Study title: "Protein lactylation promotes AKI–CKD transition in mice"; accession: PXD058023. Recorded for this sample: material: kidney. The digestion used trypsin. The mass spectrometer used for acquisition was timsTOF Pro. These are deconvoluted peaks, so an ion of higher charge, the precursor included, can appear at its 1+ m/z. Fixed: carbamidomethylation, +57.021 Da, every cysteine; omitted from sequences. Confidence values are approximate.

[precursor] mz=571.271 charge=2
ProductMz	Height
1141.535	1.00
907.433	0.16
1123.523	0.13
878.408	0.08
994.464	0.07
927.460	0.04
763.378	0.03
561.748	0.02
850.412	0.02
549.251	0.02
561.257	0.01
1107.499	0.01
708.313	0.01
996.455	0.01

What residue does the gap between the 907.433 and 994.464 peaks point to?
A residue mass of 87.032, that of serine (S), matches the observed gap of 87.031.

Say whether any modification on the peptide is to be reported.
Yes, the peptide bears hydroxyisobutyrylation on K5.

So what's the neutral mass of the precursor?
It is 1140.527 Da, since (m/z − 1.00728) × 2 gives that value.

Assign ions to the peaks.
549.251,y5
763.378,y6 +K(hib)
850.412,y7 +S
907.433,y8 +G
994.464,y9 +S
708.313,b6
1141.535,prec

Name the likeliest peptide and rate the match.
FSGSK(hib)DTEGK
Chance of being right: 0.90